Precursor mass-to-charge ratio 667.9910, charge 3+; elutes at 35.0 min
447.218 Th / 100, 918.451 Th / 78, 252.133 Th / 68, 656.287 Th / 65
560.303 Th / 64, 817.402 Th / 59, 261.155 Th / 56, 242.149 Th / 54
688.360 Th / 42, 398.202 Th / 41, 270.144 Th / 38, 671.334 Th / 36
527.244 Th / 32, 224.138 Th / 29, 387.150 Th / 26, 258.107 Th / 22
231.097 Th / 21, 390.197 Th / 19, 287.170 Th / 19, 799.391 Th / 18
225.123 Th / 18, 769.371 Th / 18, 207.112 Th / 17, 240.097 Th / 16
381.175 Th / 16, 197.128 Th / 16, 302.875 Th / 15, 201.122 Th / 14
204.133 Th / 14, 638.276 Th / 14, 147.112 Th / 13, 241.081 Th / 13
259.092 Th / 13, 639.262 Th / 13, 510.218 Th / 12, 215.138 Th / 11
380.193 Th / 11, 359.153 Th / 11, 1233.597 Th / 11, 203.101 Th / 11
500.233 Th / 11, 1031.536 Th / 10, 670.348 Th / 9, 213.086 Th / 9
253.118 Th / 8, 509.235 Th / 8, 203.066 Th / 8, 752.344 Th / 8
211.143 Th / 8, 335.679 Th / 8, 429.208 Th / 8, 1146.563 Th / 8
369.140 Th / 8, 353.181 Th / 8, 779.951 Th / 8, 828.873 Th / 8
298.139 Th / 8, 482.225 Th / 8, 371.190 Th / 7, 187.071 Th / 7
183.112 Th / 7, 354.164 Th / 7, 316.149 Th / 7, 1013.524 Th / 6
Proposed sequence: [Acetyl]-NLQEEISDLTEQLGEGGK (0.60)
Measured neutral mass: 2000.951 Da
Peak labels:
- y1, 147.112
- IS-H2O internal, 183.112
- GE internal, 187.071
- LT-H2O internal, 197.128
- IS internal, 201.122
- SD internal, 203.066
- TE-CO internal, 203.101
- y2, 204.133
- TE-H2O internal, 213.086
- LT internal, 215.138
- TE internal, 231.097
- QE-H2O internal, 240.097
- EE-H2O internal, 241.081
- a2, 242.149
- b2-H2O, 252.133
- b2-NH3, 253.118
- QE internal, 258.107
- EE internal, 259.092
- y3, 261.155
- b2, 270.144
- ISD-H2O internal, 298.139
- ISD internal, 316.149
- y7-H2O++, 335.679
- LQE-H2O internal, 353.181
- TEQ internal, 359.153
- QEE-H2O internal, 369.140
- LQE internal, 371.190
- b3-H2O, 380.193
- b3-NH3, 381.175
- QEE internal, 387.150
- y4, 390.197
- b3, 398.202
- y5-H2O, 429.208
- y5, 447.218
- LQEE internal, 500.233
- b4-H2O, 509.235
- b4-NH3, 510.218
- b4, 527.244
- y6, 560.303
- b5-H2O, 638.276
- b5-NH3, 639.262
- b5, 656.287
- y7-H2O, 670.348
- y7-NH3, 671.334
- y7, 688.360
- b6-NH3, 752.344
- b6, 769.371
- y8-H2O, 799.391
- y8, 817.402
- y9, 918.451
- y10-H2O, 1013.524
- y10, 1031.536
- y11, 1146.563
- y12, 1233.597

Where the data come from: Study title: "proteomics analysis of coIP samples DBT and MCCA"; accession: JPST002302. Taxon: Mus musculus. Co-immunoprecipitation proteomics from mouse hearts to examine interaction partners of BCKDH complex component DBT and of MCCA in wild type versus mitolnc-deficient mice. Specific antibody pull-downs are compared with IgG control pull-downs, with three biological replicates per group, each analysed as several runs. Sample details: genotype: wild type; treatment: anti-MCCA antibody pull-down. Protease for the digest: trypsin. Spectra were acquired by HCD fragmentation; the instrument was Q Exactive.